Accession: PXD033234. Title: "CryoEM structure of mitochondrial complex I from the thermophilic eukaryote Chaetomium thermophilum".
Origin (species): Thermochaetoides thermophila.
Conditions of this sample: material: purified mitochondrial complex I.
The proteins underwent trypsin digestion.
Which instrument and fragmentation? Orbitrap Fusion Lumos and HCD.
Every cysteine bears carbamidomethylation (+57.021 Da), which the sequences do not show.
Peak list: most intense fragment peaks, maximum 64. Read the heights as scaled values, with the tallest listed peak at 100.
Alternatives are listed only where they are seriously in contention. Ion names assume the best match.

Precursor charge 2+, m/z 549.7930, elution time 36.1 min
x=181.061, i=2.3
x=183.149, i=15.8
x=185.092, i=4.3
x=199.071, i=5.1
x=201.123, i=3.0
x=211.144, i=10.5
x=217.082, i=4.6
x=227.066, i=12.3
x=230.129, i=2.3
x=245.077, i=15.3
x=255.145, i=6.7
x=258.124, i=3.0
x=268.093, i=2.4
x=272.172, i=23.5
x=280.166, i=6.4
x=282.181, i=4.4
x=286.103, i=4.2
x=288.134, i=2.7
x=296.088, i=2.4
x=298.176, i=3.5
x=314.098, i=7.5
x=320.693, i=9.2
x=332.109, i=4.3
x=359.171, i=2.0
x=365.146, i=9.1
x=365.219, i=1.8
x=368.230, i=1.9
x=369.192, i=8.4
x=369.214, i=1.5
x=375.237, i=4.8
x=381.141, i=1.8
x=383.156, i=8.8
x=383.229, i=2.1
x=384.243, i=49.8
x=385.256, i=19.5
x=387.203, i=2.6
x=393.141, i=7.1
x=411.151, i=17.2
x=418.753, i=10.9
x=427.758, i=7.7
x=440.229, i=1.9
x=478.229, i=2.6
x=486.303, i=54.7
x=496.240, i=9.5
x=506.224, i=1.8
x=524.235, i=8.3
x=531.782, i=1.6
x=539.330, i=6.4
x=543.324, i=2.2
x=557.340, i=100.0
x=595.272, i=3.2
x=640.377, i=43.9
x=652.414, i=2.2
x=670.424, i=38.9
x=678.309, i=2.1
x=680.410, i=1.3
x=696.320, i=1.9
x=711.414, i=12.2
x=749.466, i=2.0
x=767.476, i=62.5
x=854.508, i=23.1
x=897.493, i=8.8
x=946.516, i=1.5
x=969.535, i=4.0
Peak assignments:
* 272.172 = y2
* 385.256 = y3
* 486.303 = y4
* 557.340 = y5
* 670.424 = y6
* 767.476 = y7
* 384.243 = y7^2
* 854.508 = y8
* 427.758 = y8^2
* 969.535 = y9
* 245.077 = b2
* 332.109 = b3
* 255.145 = y2-NH3
* 368.230 = y3-NH3
* 539.330 = y5-H2O
* 652.414 = y6-H2O
* 749.466 = y7-H2O
* 375.237 = y7-H2O^2
* 418.753 = y8-H2O^2
* 227.066 = b2-H2O
* 314.098 = b3-H2O
* 411.151 = b4-H2O
* 524.235 = b5-H2O
* 595.272 = b6-H2O
* 696.320 = b7-H2O
* 217.082 = a2
* 183.149 = internal PL-CO
* 185.092 = internal SP
* 211.144 = internal PL
* 280.166 = internal SPL-H2O
* 282.181 = internal PLA
* 298.176 = internal SPL
* 369.214 = internal SPLA
* 383.229 = internal PLAT
Proposed peptide: EDSPLATLPR
Match confidence: 0.99
PTMs: none
Chemical formula: C47H79N13O17
Monoisotopic mass: 1097.5717 Da
Share of listed intensity explained: 76%
Backbone bonds with an ion: 8 of 9
Taxon: Chaetomium thermophilum
Probable co-eluting peptide: VTWAPGTPLR (2+), giving b2 201.123, b3 387.203, y5 543.324, y6 640.377, y7 711.414, y8 897.493